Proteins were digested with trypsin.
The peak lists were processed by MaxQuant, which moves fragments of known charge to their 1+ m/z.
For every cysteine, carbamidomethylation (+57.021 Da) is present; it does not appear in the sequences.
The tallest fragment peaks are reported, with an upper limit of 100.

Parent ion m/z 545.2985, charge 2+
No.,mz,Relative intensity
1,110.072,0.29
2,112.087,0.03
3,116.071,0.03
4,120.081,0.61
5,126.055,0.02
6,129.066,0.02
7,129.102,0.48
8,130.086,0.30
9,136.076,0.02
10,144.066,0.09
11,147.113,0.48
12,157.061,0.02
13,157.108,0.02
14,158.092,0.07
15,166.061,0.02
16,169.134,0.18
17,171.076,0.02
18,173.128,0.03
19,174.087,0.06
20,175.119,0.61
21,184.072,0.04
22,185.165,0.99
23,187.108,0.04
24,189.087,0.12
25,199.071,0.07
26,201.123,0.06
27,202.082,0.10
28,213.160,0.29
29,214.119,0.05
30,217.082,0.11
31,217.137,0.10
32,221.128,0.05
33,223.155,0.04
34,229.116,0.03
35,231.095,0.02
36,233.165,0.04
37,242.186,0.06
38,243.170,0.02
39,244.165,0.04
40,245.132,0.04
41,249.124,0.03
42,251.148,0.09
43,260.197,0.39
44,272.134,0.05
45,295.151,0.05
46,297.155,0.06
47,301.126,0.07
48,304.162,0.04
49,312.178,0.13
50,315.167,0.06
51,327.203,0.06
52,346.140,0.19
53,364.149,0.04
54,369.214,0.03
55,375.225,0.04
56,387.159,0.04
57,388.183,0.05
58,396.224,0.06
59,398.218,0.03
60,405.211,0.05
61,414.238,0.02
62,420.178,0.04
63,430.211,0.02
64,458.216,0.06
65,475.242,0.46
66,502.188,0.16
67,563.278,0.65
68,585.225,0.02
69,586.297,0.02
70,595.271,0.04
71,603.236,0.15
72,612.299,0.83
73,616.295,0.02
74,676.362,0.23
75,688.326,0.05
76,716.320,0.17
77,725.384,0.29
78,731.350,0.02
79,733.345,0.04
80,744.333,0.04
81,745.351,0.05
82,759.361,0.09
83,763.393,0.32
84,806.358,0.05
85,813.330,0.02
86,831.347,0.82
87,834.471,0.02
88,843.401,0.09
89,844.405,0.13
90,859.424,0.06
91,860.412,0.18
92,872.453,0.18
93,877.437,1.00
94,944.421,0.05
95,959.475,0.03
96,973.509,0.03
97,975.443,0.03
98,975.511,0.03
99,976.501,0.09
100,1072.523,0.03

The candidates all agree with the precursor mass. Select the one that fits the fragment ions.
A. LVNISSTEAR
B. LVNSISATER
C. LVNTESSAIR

B (LVNSISATER).

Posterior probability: 99%
Peak identities: y1 +R (175.119), y2 +E (304.162), y3 +T (405.211), y5 +SA (563.278), y6 +I (676.362), y7 +S (763.393), y8 +N (877.437), y9 +V (976.501), b2 +LV (213.160), b3 +N (327.203), b4 +S (414.238), y1-H2O (157.108), y1-NH3 (158.092), y3-NH3 (388.183), y8-H2O (859.424), y8-NH3 (860.412), y9-NH3 (959.475), b4-H2O (396.224), a2 (185.165), int. NSI-H2O (297.155), int. NSI (315.167), immonium R-NH3 (112.087)